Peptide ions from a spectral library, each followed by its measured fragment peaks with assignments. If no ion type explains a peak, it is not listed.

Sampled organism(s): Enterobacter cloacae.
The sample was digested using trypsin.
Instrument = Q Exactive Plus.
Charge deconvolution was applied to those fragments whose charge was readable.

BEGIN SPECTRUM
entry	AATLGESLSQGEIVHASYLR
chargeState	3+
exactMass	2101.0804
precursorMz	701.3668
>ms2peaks
171.114, 7 = internal LG
173.129, 7 = internal SL-CO
175.120, 16 = y1+
187.072, 6 = internal GE
187.145, 32 = internal TL-CO
197.129, 8 = internal TL-H2O
201.123, 7 = internal SL
215.140, 10 = internal TL
216.098, 6 = internal SQ
226.119, 34 = b3-H2O+
244.130, 38 = b3+
256.093, 7 = internal GES-H2O
274.104, 9 = internal GES
300.155, 6 = internal LGE
339.205, 16 = b4-H2O+
387.190, 4 = internal LGES
525.273, 5 = b6-H2O+
538.299, 19 = y4+
609.338, 32 = y5+
736.900, 12 = y13++
746.397, 67 = y6+
845.462, 51 = y7+
929.981, 6 = y17++
958.550, 25 = y8+
1087.593, 12 = y9+
1144.614, 81 = y10+
1272.672, 28 = y11+
1341.697, 10 = y12-H2O+
1359.705, 100 = y12+
1559.824, 43 = y14+
1670.860, 6 = y15-H2O+
1745.886, 88 = y16+
END SPECTRUM
Posterior probability: 0.99

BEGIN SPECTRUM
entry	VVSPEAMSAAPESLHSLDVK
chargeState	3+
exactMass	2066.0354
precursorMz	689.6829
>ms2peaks
147.113, 16 = y1+
171.150, 36 = a2+
199.145, 25 = b2+
246.182, 26 = y2+
286.177, 7 = b3+
298.140, 24 = internal PEA
314.136, 10 = internal SPE
338.183, 7 = internal SLH
385.171, 10 = internal SPEA
561.332, 6 = y5+
698.390, 13 = y6+
891.439, 6 = y17++
898.499, 5 = y8+
1124.599, 100 = y10+
1195.633, 32 = y11+
1266.666, 5 = y12+
1353.714, 22 = y13+
1484.747, 11 = y14+
1555.796, 12 = y15+
END SPECTRUM
Posterior probability: 0.99